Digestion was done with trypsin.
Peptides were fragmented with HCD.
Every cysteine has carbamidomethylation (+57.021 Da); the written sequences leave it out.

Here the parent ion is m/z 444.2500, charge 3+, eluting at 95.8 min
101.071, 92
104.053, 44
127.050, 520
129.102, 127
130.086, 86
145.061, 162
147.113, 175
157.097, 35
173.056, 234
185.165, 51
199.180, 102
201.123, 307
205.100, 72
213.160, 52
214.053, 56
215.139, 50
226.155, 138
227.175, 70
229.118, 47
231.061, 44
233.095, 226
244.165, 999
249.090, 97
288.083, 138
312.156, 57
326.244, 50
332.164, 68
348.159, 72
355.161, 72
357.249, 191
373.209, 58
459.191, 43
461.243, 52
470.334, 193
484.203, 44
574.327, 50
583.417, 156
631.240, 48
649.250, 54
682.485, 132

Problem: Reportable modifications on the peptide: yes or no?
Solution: Yes. To report: oxidation on M6.

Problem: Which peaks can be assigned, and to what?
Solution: 147.113 (y1 +K); 244.165 (y2 +P); 357.249 (y3 +L); 470.334 (y4 +I); 583.417 (y5 +L); 682.485 (y6 +V); 173.056 (b2 +GD); 288.083 (b3 +D); 649.250 (b6 +ITM(ox)); 129.102 (y1-H2O); 130.086 (y1-NH3); 226.155 (y2-H2O); 484.203 (b5-H2O); 631.240 (b6-H2O); 145.061 (a2); 185.165 (internal VL-CO); 199.180 (internal LI-CO); 201.123 (internal DI-CO); 213.160 (internal VL); 215.139 (internal IT); 227.175 (internal LI); 229.118 (internal DI); 231.061 (internal DD); 249.090 (internal TM(ox)); 326.244 (internal VLI); 348.159 (internal TM(ox)V); 461.243 (internal ITM(ox)V); 104.053 (imm(M))

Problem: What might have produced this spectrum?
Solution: GDDITM(ox)VLILPK
Conf.: very likely, 90%

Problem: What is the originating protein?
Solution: Antithrombin-III (SERPINC1, P01008), residues 308 to 319.

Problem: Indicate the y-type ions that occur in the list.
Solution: y1, y2, y3, y4, y5 and y6.

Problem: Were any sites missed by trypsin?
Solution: Count: 0.